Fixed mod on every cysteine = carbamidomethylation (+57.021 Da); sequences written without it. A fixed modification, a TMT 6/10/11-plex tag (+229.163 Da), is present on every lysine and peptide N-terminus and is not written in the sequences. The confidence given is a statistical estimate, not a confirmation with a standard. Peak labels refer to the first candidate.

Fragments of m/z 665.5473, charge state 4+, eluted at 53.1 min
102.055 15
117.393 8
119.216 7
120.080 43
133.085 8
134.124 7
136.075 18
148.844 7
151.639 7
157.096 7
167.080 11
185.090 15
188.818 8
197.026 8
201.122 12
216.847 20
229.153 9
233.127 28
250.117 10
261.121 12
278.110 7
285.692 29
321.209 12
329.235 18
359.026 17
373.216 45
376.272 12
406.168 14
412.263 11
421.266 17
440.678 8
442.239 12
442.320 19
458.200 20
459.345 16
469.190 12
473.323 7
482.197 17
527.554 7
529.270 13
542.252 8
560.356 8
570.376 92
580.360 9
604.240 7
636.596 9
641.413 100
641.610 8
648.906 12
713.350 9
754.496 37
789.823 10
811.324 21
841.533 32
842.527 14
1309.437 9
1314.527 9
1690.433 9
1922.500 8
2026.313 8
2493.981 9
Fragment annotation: 373.216: y3 +PTR | 811.324: y7 | 406.168: y7²⁺ | 329.235: b1 +V | 442.320: b2 +L | 570.376: b3 +Q | 641.413: b4 +A | 754.496: b5 +L | 841.533: b6 +S | 442.239: y4-H3PO4 | 529.270: y5-H3PO4 | 713.350: y7-H3PO4 | 440.678: y8-H3PO4²⁺ | 157.096: internal-SP-CO | 167.080: internal-SP-H2O | 185.090: internal-SP | 201.122: internal-LS | 233.127: internal-PY-CO | 261.121: internal-PY | 136.075: imm. Y
Candidate peptides:
  VLQALSPYQS[Phospho]PSTS[Phospho]PSSS[Phospho]PTR | 0.60
  VLQALSPYQSPS[Phospho]TS[Phospho]PSSS[Phospho]PTR | 0.15
  VLQALSPYQSPST[Phospho]S[Phospho]PSSS[Phospho]PTR | 0.15
Taxon: Danio rerio
Observed mass: 2658.160 Da

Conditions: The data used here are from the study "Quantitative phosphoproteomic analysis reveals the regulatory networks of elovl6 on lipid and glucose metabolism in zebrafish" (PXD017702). The sample under study is from Danio rerio. The peptides result from digestion with trypsin. Acquisition: HCD on Q Exactive Plus.